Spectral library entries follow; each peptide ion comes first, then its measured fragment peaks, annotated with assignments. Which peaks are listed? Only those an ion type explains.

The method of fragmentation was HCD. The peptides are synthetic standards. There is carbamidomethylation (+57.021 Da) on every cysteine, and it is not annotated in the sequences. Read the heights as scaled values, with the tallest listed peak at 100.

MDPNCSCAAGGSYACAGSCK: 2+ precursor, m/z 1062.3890
212.102 6 internal PN
307.144 4 y2
372.132 5 internal PNC
394.180 3 y3
451.198 11 y4
522.232 8 y5
618.204 5 b5
682.265 9 y6
753.297 10 y7
916.363 4 y8
930.358 8 y18-H2O 2+
930.839 6 y18-NH3 2+
936.290 6 b8
939.353 100 y18 2+
985.381 3 y9-H2O
996.862 4 y19 2+
1003.405 5 y9
1007.332 8 b9
1053.371 11 prec-H2O 2+
1060.415 11 y10
1117.440 40 y11
1188.474 28 y12
1259.514 17 y13
1371.476 3 b13
1419.555 15 y14
1488.553 4 y15-H2O
1506.584 15 y15
1666.594 8 y16
1877.696 3 y18
ID confidence: confident

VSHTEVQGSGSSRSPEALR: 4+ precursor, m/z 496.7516
110.071 11 immonium H
117.066 3 internal GS-CO
145.061 5 internal GS
158.093 5 y1-NH3
175.119 25 y1
221.103 3 internal HT-H2O
225.098 12 internal SH
239.114 5 internal HT
271.176 5 y2-NH3
277.632 3 b5 2+
288.203 3 y2
306.156 6 b3-H2O
308.134 4 internal SHT-H2O
324.166 9 b3
326.145 4 internal SHT
359.240 18 y3
368.155 4 internal HTE
407.204 7 b4-H2O
425.214 10 b4
455.188 9 internal SHTE
458.255 10 y8 2+
467.227 3 b14 3+
488.282 3 y4
501.770 16 y9 2+
521.276 5 y10-H2O 2+
521.771 4 y10-NH3 2+
526.261 8 a5
530.281 46 y10 2+
536.246 24 b5-H2O
554.257 41 b5
564.789 4 y11-H2O 2+
573.797 26 y11 2+
585.339 16 y5
593.303 18 y12-H2O 2+
602.307 100 y12 2+
625.333 4 a6
635.315 9 b6-H2O
653.326 15 b6
657.332 6 y13-H2O 2+
657.824 34 y13-NH3 2+
666.338 12 y13 2+
672.367 17 y6
811.441 3 y7-NH3
822.404 3 y16-NH3 2+
898.478 4 y8-NH3
ID confidence: confident